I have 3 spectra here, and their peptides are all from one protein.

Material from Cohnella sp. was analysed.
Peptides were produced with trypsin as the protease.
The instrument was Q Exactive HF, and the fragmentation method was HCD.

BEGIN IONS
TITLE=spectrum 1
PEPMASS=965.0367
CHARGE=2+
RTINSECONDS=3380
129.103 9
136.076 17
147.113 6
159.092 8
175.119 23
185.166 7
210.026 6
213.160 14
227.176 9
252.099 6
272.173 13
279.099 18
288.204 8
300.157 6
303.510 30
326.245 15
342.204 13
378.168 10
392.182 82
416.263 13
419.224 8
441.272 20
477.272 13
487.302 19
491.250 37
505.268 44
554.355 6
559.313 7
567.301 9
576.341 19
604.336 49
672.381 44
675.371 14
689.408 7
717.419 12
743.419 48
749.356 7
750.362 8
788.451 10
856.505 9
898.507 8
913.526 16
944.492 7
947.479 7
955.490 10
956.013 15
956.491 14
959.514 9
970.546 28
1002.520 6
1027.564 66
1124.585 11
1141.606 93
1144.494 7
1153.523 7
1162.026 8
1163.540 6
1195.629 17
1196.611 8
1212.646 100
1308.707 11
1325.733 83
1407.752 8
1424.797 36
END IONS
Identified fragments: [(175.119, "y1 +R"), (288.204, "y2 +I"), (416.263, "y4 +GA"), (487.302, "y5 +A"), (672.381, "y7 +GQ"), (743.419, "y8 +A"), (856.505, "y9 +I"), (913.526, "y10 +G"), (970.546, "y11 +G"), (1027.564, "y12 +G"), (1141.606, "y13 +N"), (1212.646, "y14 +A"), (1325.733, "y15 +L"), (1424.797, "y16 +V"), (279.099, "b2 +YD"), (392.182, "b3 +I"), (505.268, "b4 +I"), (604.336, "b5 +V"), (717.419, "b6 +L"), (788.451, "b7 +A"), (959.514, "b9 +NG"), (1124.585, "y13-NH3"), (1195.629, "y14-NH3"), (1308.707, "y15-NH3"), (477.272, "a4"), (576.341, "a5"), (185.166, "int. IV-CO"), (213.160, "int. IV"), (227.176, "int. II"), (326.245, "int. IIV"), (342.204, "int. DII"), (441.272, "int. DIIV"), (136.076, "immonium Y")]
Potential peptides:
* YDIIVLANGGGIAGQAGAIR [99%]

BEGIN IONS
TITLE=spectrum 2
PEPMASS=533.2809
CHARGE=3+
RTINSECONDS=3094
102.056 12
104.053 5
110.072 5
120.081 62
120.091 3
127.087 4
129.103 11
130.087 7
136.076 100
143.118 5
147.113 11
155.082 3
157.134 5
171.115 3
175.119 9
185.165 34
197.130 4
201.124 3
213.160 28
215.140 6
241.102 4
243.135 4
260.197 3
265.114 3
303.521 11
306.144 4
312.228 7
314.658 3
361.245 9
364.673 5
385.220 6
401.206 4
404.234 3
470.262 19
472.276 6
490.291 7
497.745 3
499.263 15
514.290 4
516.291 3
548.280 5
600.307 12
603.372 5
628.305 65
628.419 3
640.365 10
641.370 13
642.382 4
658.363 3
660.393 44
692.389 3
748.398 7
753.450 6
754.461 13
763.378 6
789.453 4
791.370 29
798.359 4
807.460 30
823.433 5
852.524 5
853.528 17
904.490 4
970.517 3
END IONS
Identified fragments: [(147.113, "y1 +K"), (260.197, "y2 +L"), (361.245, "y3 +T"), (490.291, "y4 +E"), (603.372, "y5 +L"), (660.393, "y6 +G"), (807.460, "y7 +F"), (404.234, "y7++"), (970.517, "y8 +Y"), (385.220, "b3 +RDI"), (499.263, "b4 +N"), (628.305, "b5 +E"), (314.658, "b5++"), (791.370, "b6 +Y"), (129.103, "y1-H2O"), (130.087, "y1-NH3"), (472.276, "y4-H2O"), (642.382, "y6-H2O"), (789.453, "y7-H2O"), (306.144, "b5-NH3++"), (600.307, "a5"), (763.378, "a6"), (143.118, "int. GL-CO"), (171.115, "int. GL"), (197.130, "int. TL-H2O"), (215.140, "int. TL"), (243.135, "int. LE"), (401.206, "int. GLET"), (102.056, "immonium E"), (120.081, "immonium F"), (136.076, "immonium Y")]
Potential peptides:
* RDINEYFGLETLK [99%]

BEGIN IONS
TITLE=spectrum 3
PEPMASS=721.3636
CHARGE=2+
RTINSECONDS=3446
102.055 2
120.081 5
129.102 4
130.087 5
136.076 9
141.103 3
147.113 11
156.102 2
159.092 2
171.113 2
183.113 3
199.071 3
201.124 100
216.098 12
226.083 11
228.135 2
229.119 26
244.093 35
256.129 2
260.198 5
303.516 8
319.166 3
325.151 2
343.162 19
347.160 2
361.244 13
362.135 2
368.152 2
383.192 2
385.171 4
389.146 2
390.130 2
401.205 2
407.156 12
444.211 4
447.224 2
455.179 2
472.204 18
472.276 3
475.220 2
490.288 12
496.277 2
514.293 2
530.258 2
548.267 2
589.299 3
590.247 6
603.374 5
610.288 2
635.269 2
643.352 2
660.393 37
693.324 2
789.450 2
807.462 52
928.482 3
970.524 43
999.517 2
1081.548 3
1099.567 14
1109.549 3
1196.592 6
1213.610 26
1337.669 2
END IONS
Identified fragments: [(147.113, "y1 +K"), (260.198, "y2 +L"), (361.244, "y3 +T"), (490.288, "y4 +E"), (603.374, "y5 +L"), (660.393, "y6 +G"), (807.462, "y7 +F"), (970.524, "y8 +Y"), (1099.567, "y9 +E"), (1213.610, "y10 +N"), (229.119, "b2 +DI"), (343.162, "b3 +N"), (472.204, "b4 +E"), (635.269, "b5 +Y"), (129.102, "y1-H2O"), (130.087, "y1-NH3"), (472.276, "y4-H2O"), (789.450, "y7-H2O"), (1081.548, "y9-H2O"), (1196.592, "y10-NH3"), (325.151, "b3-H2O"), (455.179, "b4-NH3"), (201.124, "a2"), (444.211, "a4"), (171.113, "int. GL"), (216.098, "int. NE-CO"), (226.083, "int. NE-H2O"), (228.135, "int. IN"), (244.093, "int. NE"), (389.146, "int. NEY-H2O"), (401.205, "int. GLET"), (407.156, "int. NEY"), (447.224, "int. FGLE"), (102.055, "immonium E"), (120.081, "immonium F"), (136.076, "immonium Y")]
Potential peptides:
* DINEYFGLETLK [99%]

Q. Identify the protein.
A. Small ribosomal subunit protein uS9 (rpsI, A0ABT6TC78, Cohnella hashimotonis).

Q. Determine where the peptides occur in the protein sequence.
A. RDINEYFGLETLK (33-45), DINEYFGLETLK (34-45), YDIIVLANGGGIAGQAGAIR (61-80).

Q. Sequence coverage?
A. Together they cover 33 out of 130 residues (25%).